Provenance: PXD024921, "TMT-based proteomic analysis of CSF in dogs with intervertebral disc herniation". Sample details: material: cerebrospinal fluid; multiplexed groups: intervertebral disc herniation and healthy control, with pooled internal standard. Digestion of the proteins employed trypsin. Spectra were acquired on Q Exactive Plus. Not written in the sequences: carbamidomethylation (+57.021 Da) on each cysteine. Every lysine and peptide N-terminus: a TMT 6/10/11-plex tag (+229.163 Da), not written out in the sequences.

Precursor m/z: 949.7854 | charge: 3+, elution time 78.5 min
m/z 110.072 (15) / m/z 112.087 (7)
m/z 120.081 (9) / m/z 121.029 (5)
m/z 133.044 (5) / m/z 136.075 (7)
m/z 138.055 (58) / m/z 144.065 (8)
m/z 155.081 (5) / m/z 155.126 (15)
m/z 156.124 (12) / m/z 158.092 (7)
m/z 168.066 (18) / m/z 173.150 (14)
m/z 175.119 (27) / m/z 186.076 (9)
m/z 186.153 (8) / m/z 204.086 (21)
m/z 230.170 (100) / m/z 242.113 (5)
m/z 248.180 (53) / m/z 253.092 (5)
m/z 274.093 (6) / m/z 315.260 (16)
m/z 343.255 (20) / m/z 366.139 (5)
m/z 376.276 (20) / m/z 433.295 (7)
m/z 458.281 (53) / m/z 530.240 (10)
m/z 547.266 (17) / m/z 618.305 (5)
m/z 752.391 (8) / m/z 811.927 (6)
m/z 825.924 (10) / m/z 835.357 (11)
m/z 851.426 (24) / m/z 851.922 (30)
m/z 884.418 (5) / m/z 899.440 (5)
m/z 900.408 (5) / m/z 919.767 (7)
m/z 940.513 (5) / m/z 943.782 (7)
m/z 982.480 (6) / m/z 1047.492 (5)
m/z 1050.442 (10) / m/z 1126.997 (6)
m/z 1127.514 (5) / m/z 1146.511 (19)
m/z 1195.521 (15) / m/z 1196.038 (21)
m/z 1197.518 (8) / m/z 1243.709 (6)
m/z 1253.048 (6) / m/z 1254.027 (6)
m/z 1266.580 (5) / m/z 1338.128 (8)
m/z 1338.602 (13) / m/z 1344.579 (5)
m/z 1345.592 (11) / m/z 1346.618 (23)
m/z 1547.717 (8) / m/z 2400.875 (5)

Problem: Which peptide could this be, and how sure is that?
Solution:
1. IN[Deamidated]HCEFDKFFSQGCAPGSMR, confident

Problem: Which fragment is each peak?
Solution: 110.072 -> imm H, 112.087 -> imm R-NH3, 120.081 -> imm F, 133.044 -> imm C(cam), 158.092 -> y1-NH3, 175.119 -> y1, 230.170 -> tag ion, 242.113 -> internal-PGS, 315.260 -> a1, 343.255 -> b1, 458.281 -> b2, 530.240 -> y5-NH3, 547.266 -> y5, 618.305 -> y6, 752.391 -> b8^2, 825.924 -> b9^2, 835.357 -> y8, 851.426 -> y13^2, 851.922 -> y13^2 iso1, 884.418 -> b5, 943.782 -> precursor-H2O^3, 982.480 -> y15^2, 1050.442 -> y10, 1126.997 -> y17^2, 1146.511 -> b7, 1195.521 -> y18^2, 1197.518 -> y11, 1253.048 -> y19^2, 1344.579 -> y12

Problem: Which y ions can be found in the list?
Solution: y1, y5, y6, y8, y10, y11, y12, y13, y15, y17, y18 and y19.

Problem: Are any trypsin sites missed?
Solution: The chain stayed uncut after K8, which makes 1.

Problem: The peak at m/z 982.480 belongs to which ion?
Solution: Ion y15^2 is the peak at m/z 982.480: the last 15 residues (FDKFFSQGCAPGSMR), charge 2+.

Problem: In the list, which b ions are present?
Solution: b1, b2, b5, b7, b8 and b9.